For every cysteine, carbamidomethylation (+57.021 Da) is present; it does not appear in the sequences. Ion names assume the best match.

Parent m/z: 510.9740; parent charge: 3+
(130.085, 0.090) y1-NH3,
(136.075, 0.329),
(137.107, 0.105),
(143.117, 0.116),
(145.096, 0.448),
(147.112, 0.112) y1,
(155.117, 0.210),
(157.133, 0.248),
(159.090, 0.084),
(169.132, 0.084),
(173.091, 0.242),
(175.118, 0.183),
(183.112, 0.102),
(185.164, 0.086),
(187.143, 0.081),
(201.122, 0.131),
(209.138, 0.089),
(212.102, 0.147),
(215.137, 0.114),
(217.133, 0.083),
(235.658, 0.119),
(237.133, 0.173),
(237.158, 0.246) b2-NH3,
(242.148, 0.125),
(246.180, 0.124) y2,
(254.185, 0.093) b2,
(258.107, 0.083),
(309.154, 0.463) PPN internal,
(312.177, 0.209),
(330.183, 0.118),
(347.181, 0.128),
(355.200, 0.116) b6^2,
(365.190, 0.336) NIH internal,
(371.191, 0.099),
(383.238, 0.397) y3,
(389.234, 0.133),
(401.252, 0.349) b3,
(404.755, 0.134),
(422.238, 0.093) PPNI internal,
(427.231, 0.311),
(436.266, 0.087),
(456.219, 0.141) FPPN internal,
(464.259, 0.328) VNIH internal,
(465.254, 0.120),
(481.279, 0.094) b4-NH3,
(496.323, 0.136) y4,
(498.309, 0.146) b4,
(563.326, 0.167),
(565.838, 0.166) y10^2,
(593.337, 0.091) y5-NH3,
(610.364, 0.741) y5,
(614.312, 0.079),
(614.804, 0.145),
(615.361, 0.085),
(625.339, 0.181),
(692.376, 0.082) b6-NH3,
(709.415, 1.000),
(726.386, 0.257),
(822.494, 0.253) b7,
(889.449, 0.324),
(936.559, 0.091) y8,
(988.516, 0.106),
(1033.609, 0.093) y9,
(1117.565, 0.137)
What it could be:
1. [+26.0157]-VKFPPNIVNIHVK (0.90)
Modifications: an acetaldehyde adduct on the N-terminus; Monoisotopic mass: 1529.9082 Da; Error: -5.3 ppm; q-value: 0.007; Measured neutral mass: 1529.900 Da

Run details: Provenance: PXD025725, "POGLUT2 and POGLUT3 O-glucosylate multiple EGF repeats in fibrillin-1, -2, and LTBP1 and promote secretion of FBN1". Derived from Homo sapiens. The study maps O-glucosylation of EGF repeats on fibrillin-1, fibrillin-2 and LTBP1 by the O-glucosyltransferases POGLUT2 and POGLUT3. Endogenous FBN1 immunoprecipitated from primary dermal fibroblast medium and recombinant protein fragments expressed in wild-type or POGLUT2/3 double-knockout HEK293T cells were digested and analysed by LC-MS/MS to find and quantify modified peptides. Recorded for this sample: strain: HEK293T; material: recombinant protein purified from conditioned medium; genotype: wild type; protein: LTBP1. Digestion protease: trypsin. Acquisition details: instrument Q Exactive, fragmentation HCD.